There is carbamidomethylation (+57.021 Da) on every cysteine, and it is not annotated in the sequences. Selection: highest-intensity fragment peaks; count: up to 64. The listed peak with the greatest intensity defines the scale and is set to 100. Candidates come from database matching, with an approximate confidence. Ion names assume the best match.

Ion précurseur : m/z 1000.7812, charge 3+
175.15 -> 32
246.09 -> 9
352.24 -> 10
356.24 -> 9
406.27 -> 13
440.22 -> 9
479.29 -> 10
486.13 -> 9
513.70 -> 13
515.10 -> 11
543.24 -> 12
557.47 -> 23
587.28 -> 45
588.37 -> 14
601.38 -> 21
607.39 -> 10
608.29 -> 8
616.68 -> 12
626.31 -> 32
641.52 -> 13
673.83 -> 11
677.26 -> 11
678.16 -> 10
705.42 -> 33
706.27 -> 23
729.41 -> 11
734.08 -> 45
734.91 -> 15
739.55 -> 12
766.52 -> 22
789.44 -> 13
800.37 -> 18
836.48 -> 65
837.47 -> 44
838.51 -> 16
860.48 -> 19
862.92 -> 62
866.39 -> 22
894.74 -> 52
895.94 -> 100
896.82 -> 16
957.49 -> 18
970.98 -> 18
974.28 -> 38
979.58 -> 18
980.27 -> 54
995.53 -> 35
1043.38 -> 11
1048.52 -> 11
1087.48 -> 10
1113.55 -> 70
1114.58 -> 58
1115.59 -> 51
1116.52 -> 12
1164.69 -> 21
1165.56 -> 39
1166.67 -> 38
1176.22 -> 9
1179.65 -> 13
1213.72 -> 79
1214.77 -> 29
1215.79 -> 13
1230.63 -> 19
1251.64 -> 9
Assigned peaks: 175.15 is y1, 246.09 is y2, 440.22 is y4, 587.28 is y5, 1113.55 is y10, 557.47 is y10++, 860.48 is y16++, 974.28 is y18++, 1043.38 is y19++, 406.27 is b3, 543.24 is b4, 641.52 is b11++, 705.42 is b13++, 588.37 is y5 13C, 1114.58 is y10 13C
Best match: M[Oxidation]EEHTQGSHVEAGIVEHPNAEDFGHAR
Certainty: 99%
Modifications: oxidation on M1
Share of listed intensity explained: 25%
Protein: Trehalose synthase/amylase TreS (treS, A0R6E0)
Protein positions: 1-27
Protein's organism: Mycolicibacterium smegmatis
Neutral mass: 2999.322 Da
Order not fixed by the main ion series: M1-E3, T5-S8, V10-E11, A12-G13, I14-H17, P18-D22, G24-H25

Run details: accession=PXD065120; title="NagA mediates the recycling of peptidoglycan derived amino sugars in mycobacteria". The sample originates from Mycolicibacterium smegmatis. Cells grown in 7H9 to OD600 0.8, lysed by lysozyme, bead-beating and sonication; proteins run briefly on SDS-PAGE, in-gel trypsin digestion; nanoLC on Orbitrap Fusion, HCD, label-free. Sample details: material: whole cells; medium: Middlebrook 7H9; time: mid-exponential phase (OD600 0.8); genotype: nagA deletion mutant. Peptides were produced with trypsin as the protease. MS used: Orbitrap Fusion. Fragment masses are of low resolution, good to about 0.5 m/z.